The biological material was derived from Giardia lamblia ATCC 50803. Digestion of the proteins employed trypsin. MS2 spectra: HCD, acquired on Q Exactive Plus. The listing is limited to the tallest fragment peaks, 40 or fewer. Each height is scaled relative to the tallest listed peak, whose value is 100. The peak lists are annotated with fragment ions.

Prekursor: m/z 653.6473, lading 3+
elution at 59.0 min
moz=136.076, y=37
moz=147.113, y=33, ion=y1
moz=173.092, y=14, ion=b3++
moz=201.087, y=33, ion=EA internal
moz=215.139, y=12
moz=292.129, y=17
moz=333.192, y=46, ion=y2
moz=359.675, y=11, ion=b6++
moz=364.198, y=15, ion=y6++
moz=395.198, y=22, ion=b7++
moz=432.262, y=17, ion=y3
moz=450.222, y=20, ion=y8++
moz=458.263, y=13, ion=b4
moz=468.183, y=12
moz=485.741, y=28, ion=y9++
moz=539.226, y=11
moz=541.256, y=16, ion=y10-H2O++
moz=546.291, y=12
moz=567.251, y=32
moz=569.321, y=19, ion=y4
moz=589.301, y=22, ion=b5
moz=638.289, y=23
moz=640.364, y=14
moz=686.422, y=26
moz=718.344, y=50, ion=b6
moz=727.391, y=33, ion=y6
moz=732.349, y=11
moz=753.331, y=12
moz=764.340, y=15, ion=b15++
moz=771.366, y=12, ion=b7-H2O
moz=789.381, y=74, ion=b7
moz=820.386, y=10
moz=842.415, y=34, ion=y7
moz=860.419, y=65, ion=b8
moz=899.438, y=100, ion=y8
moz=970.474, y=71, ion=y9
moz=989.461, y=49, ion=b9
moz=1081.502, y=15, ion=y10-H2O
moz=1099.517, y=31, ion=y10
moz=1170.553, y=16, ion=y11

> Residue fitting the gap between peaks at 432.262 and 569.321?
gap=137.059; residue=histidine (H); residue mass=137.059

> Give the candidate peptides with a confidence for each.
KTDLMEAAEAGDSAHVWK [confident]

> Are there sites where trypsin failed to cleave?
The enzyme failed to cut after K1, giving a count of 1.

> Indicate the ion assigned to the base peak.
At m/z 899.438: y8, corresponding to the last 8 residues (GDSAHVWK), charge 1+.

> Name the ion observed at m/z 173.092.
The signal at m/z 173.092 is annotated b3++: the first 3 residues (KTD), charge 2+.

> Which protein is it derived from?
Ankyrin repeat protein 1 (GL50803_0017551, A8BPT2, Giardia intestinalis), residues 923 to 940.